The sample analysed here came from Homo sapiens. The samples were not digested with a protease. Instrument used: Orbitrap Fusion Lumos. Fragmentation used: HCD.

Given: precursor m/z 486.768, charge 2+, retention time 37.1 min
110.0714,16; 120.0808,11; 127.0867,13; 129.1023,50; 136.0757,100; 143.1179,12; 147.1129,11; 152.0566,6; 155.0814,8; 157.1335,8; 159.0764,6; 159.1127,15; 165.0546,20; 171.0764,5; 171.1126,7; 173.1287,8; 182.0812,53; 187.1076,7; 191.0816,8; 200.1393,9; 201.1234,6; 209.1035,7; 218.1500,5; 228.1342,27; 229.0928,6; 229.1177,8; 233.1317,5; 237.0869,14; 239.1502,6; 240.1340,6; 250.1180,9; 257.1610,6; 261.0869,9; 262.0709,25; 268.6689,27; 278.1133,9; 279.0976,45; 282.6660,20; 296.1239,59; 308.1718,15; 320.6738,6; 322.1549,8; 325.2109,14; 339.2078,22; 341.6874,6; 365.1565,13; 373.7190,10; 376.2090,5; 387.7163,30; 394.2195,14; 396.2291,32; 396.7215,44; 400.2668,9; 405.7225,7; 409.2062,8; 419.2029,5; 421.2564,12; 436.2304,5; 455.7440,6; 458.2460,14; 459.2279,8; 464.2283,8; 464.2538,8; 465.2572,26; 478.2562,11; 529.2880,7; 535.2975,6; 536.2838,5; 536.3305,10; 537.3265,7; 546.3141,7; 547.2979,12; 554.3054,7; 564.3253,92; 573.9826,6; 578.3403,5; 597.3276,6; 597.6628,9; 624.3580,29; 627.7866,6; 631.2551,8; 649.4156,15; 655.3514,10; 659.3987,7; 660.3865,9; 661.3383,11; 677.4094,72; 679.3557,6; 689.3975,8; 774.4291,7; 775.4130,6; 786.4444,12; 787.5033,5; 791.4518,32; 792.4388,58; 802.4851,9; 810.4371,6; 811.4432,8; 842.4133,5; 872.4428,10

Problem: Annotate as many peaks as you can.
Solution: [(110.0714, "imm H"), (136.0757, "imm Y"), (143.1179, "internal AV-CO"), (171.1126, "internal AV"), (182.0812, "y1"), (200.1393, "internal IN-CO"), (209.1035, "internal HA"), (228.1342, "internal IN"), (233.1317, "b4++"), (239.1502, "b2-H2O"), (240.1340, "b2-NH3"), (257.1610, "b2"), (278.1133, "y2-H2O"), (279.0976, "y2-NH3"), (282.6660, "b5++"), (296.1239, "y2"), (308.1718, "internal HAV"), (339.2078, "b6++"), (376.2090, "b3-H2O"), (387.7163, "b7-NH3++"), (394.2195, "b3"), (396.2291, "b7++"), (409.2062, "y3"), (421.2564, "internal HAVI"), (436.2304, "internal QHAV"), (465.2572, "b4"), (478.2562, "parent-NH3++"), (536.3305, "a5"), (546.3141, "b5-H2O"), (547.2979, "b5-NH3"), (564.3253, "b5"), (649.4156, "a6"), (659.3987, "b6-H2O"), (660.3865, "b6-NH3"), (677.4094, "b6"), (774.4291, "b7-NH3"), (791.4518, "b7")]

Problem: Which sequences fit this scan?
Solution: KQHAVINY
P(correct): 99%
Close rivals: -

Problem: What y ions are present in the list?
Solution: y1, y2 and y3.

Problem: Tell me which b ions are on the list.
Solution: b2, b3, b4, b5, b6 and b7.